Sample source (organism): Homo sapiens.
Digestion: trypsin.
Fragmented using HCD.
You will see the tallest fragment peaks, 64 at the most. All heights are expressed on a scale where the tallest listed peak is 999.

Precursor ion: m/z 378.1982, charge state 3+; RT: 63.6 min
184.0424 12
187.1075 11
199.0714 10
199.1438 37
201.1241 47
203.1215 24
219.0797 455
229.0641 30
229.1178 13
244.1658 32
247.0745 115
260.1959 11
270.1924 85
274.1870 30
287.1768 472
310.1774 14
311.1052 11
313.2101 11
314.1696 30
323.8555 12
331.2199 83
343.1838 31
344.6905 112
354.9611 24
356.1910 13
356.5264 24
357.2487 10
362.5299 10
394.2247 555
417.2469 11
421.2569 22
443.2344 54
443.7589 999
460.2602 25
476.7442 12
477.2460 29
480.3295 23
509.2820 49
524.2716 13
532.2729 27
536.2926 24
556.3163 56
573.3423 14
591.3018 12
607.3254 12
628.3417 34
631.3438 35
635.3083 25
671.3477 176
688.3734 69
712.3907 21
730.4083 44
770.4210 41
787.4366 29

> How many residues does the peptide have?
It has 9 residues.

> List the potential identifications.
DMVVDIQ[+0.9840]RR
Estimated confidence: almost certain

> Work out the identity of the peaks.
y7++ 443.7589, y6++ 394.2247, y4++ 287.1768, a2 219.0797, y5-NH3 671.3477, b2 247.0745, y5++ 344.6905, y2 331.2199, y5 688.3734, y4-NH3 556.3163, y3-NH3 443.2344, y8++ 509.2820, DI-CO internal 201.1241, y6-NH3 770.4210, VV internal 199.1438, b2-H2O 229.0641, VVD internal 314.1696, y6 787.4366, y3 460.2602, y4 573.3423, DI internal 229.1178, y2-H2O 313.2101

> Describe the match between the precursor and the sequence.
Calculation gives m/z 378.1975, hence an error of +1.9 ppm.

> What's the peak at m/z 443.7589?
m/z 443.7589 represents y7++, namely the last 7 residues (VVDIQRR), charge 2+.